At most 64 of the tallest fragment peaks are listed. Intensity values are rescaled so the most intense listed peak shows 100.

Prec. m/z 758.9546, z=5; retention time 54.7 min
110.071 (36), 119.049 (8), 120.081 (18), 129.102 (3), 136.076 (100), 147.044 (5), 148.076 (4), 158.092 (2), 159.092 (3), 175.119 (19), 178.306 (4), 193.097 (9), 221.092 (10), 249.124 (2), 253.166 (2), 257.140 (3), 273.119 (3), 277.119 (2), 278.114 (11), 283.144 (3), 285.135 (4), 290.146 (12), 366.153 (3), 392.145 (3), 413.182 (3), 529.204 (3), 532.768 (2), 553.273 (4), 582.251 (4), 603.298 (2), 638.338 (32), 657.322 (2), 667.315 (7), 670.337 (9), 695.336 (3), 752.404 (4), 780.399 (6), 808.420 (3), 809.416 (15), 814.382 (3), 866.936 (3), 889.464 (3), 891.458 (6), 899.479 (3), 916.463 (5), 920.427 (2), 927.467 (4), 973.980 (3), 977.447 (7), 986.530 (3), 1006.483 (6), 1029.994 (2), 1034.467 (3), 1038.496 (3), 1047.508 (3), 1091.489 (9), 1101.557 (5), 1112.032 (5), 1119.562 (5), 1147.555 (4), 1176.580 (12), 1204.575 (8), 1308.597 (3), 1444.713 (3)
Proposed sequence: YGGYFPSRPDNIHFEDVDGVADIRDM[Oxidation]LLYEDR
Estimated confidence: 90%
Error: -0.1 ppm; Explained intensity: 65%; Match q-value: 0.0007; Species: Scylla paramamosain; Order not shown by the fragments: Y1-G2, Y4-D22, I23-M26, Y29-E30
Peaks accounted for: imm. H (110.071); imm. F (120.081); imm. Y (136.076); y1-NH3+ (158.092); y1+ (175.119); a2+ (193.097); b2+ (221.092); int. FE-CO (249.124); int. HF-CO (257.140); y2-NH3+ (273.119); int. FE (277.119); b3+ (278.114); int. HF (285.135); y2+ (290.146); int. FED (392.145); int. HFED (529.204); int. PSRPD (553.273); y4+ (582.251); y10-CH4SO++ (638.338); int. PSRPDN (667.315); y10++ (670.337); y5+ (695.336); y6+ (808.420); y7-CH4SO+ (891.458); y8-CH4SO+ (1006.483)

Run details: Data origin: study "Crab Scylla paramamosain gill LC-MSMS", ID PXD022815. The sample originates from Scylla paramamosain. The peptides result from digestion with trypsin. Peptides were fragmented with HCD and the spectra were recorded on Orbitrap Fusion Lumos.